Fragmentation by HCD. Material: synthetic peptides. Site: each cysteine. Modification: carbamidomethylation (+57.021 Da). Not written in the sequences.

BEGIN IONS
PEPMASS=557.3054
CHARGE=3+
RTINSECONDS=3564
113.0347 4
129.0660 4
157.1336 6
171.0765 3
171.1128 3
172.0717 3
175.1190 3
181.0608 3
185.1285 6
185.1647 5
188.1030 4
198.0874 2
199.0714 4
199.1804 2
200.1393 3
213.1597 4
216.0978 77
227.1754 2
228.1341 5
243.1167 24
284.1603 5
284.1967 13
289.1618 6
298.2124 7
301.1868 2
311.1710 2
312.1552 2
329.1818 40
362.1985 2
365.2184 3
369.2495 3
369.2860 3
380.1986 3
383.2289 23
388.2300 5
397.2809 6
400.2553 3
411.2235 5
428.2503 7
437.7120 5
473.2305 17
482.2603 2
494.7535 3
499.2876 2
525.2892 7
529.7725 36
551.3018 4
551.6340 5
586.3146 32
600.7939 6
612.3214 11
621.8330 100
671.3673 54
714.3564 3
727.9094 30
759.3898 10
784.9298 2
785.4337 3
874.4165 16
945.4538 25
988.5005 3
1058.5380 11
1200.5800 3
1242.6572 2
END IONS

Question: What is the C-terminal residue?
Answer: That is arginine (R).

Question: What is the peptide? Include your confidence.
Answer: TNLVALLADFSHVNR - 99%

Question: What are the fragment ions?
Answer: 175.12 y(1); 289.16 y(2); 388.23 y(3); 525.29 y(4); 612.32 y(5); 759.39 y(6); 380.20 y(6) 2+; 874.42 y(7); 437.71 y(7) 2+; 945.45 y(8); 473.23 y(8) 2+; 1058.54 y(9); 529.77 y(9) 2+; 586.31 y(10) 2+; 1242.66 y(11); 621.83 y(11) 2+; 671.37 y(12) 2+; 727.91 y(13) 2+; 784.93 y(14) 2+; 216.10 b(2); 329.18 b(3); 428.25 b(4); 499.29 b(5); 198.09 b(2)-H2O; 199.07 b(2)-NH3; 311.17 b(3)-H2O; 312.16 b(3)-NH3; 411.22 b(4)-NH3; 482.26 b(5)-NH3; 188.10 a(2); 301.19 a(3); 400.26 a(4); 551.30 p-H2O 3+; 551.63 p-NH3 3+; 157.13 int. AL-CO; 171.11 int. VA; 185.13 int. AL; 185.16 int. LV-CO; 199.18 int. LL-CO; 200.14 int. NL-CO; 213.16 int. LV; 227.18 int. LL; 228.13 int. NL; 284.20 int. LVA; 298.21 int. ALL; 369.25 int. ALLA; 397.28 int. LVAL; 785.43 y(14) 2+ isotope

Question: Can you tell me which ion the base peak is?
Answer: The signal at m/z 621.8330 corresponds to y(11) 2+, namely the last 11 residues (ALLADFSHVNR), charge 2+.

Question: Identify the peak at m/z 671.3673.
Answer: The peak at m/z 671.3673 comes from y(12) 2+, that is, the last 12 residues (VALLADFSHVNR), charge 2+.

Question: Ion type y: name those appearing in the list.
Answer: y1, y2, y3, y4, y5, y6, y7, y8, y9, y10, y11, y12, y13 and y14.